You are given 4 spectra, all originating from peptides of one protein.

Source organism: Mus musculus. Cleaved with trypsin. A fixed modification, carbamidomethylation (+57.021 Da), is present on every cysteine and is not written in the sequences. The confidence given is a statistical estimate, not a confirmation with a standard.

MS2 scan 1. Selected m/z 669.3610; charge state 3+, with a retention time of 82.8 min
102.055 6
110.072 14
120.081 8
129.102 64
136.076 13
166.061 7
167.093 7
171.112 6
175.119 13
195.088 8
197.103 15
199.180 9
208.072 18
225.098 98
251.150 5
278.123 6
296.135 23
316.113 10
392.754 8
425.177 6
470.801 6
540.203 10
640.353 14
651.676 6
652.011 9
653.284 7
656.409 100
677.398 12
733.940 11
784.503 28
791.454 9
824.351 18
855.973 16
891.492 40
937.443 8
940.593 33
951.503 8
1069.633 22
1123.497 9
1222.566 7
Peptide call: SHAEDLGNLEGVKPAVLTR 99%
Fragment ions: 175.119 [y1]; 656.409 [y6]; 784.503 [y7]; 392.754 [y7^2+]; 940.593 [y9]; 470.801 [y9^2+]; 1069.633 [y10]; 677.398 [y13^2+]; 733.940 [y14^2+]; 791.454 [y15^2+]; 855.973 [y16^2+]; 891.492 [y17^2+]; 640.353 [y18^3+]; 225.098 [b2]; 296.135 [b3]; 425.177 [b4]; 540.203 [b5]; 653.284 [b6]; 824.351 [b8]; 937.443 [b9]; 1123.497 [b11]; 1222.566 [b12]; 951.503 [y18-17^2+]; 278.123 [b3-18]; 197.103 [a2]; 171.112 [int. LG]; 316.113 [int. AED]; 102.055 [imm(E)]; 110.072 [imm(H)]

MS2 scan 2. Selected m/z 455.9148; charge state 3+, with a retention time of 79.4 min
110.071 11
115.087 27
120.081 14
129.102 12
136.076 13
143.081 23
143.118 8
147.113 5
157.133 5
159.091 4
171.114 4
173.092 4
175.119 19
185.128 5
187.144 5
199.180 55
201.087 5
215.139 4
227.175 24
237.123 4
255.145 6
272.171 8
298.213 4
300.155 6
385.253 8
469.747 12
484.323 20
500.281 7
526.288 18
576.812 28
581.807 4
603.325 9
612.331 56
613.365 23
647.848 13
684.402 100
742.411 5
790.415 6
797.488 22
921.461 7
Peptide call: AAATLMTERVFR 99%
Fragment ions: 175.119 [y1]; 469.747 [y7^2+]; 526.288 [y8^2+]; 576.812 [y9^2+]; 612.331 [y10^2+]; 647.848 [y11^2+]; 143.081 [b2]; 790.415 [y6-17]; 921.461 [y7-17]; 603.325 [y10-18^2+]; 115.087 [a2]; 120.081 [imm(F)]

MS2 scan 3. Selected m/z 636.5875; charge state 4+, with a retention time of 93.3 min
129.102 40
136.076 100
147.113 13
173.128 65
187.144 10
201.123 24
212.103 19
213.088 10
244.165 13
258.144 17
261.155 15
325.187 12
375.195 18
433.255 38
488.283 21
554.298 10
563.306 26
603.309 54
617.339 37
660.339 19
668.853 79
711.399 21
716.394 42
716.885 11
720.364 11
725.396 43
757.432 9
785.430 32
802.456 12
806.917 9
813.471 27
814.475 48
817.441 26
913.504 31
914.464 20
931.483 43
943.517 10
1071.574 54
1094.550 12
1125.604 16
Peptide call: RYLPSPAKPDPNLYNTLDLNGGK 99%
Fragment ions: 147.113 [y1]; 261.155 [y3]; 375.195 [y4]; 488.283 [y5]; 603.309 [y6]; 716.394 [y7]; 817.441 [y8]; 931.483 [y9]; 1094.550 [y10]; 433.255 [b3]; 617.339 [b5]; 785.430 [b7]; 1125.604 [b10]; 563.306 [b10^2+]; 668.853 [b12^2+]; 725.396 [b13^2+]; 914.464 [b16^2+]; 129.102 [y1-18]; 554.298 [b10-18^2+]; 660.339 [b12-17^2+]; 716.885 [b13-17^2+]; 757.432 [a7]; 212.103 [int. PN]; 213.088 [int. PD]; 325.187 [int. PNL]; 136.076 [imm(Y)]

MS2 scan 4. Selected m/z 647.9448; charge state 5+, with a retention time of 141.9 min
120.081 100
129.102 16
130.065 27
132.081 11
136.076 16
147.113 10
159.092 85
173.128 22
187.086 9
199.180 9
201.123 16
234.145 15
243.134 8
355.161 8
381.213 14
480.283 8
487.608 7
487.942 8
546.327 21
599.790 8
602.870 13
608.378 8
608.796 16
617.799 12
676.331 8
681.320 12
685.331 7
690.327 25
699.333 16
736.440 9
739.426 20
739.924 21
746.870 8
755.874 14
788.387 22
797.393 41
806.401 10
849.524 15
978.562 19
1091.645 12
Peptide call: EDGVWGRPHLSYLTFWSLLELQKVFSK 99%
Fragment ions: 147.113 [y1]; 234.145 [y2]; 381.213 [y3]; 480.283 [y4]; 608.378 [y5]; 736.440 [y6]; 849.524 [y7]; 978.562 [y8]; 1091.645 [y9]; 546.327 [y9^2+]; 602.870 [y10^2+]; 739.426 [y12^2+]; 617.799 [b11^2+]; 699.333 [b12^2+]; 755.874 [b13^2+]; 806.401 [b14^2+]; 129.102 [y1-18]; 608.796 [b11-18^2+]; 690.327 [b12-18^2+]; 746.870 [b13-18^2+]; 797.393 [b14-18^2+]; 173.128 [int. LS-28]; 201.123 [int. LS]; 243.134 [int. LE]; 120.081 [imm(F)]; 136.076 [imm(Y)]; 159.092 [imm(W)]; 739.924 [y12^2+ iso1]

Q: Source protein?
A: Band 3 anion transport protein (Slc4a1, P04919).

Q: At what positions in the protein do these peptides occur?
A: EDGVWGRPHLSYLTFWSLLELQKVFSK (104-130), SHAEDLGNLEGVKPAVLTR (176-194), AAATLMTERVFR (297-308), RYLPSPAKPDPNLYNTLDLNGGK (359-381).

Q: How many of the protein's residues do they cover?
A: That is 81 of 929 residues, so 9%.